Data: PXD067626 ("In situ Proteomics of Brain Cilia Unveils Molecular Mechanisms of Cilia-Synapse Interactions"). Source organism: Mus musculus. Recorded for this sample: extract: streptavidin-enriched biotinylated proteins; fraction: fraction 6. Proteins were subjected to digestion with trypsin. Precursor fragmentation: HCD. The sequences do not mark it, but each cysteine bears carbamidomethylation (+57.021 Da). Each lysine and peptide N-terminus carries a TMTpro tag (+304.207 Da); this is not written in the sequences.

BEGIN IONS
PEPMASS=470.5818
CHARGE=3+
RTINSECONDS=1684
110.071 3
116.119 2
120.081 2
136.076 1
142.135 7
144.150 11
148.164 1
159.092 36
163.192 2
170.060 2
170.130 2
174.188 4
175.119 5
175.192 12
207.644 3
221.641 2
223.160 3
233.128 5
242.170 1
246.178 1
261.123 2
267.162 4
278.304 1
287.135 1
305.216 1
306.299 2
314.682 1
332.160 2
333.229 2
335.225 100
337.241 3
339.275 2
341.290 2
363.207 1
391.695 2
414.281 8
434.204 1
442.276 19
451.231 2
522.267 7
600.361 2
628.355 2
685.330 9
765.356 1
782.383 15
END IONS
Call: HWPYAFER (very strong)
Mods: only the fixed ones
Calculated mass: 1408.7213 Da
Error: +1.6 ppm
Bond coverage: 6 of 7
Organism: Mus musculus
Peptide ends: one end was not made by the enzyme
Peak annotations:
175.119	y1
451.231	y3
522.267	y4
685.330	y5
782.383	y6
391.695	y6²⁺
442.276	b1
221.641	b1²⁺
628.355	b2
314.682	b2²⁺
363.207	b3²⁺
287.135	y2-NH3
434.204	y3-NH3
765.356	y6-NH3
414.281	a1
600.361	a2
233.128	internal PY-CO
261.123	internal PY
332.160	internal PYA
110.071	immonium H
120.081	immonium F
136.076	immonium Y
159.092	immonium W
305.216	cleaved tag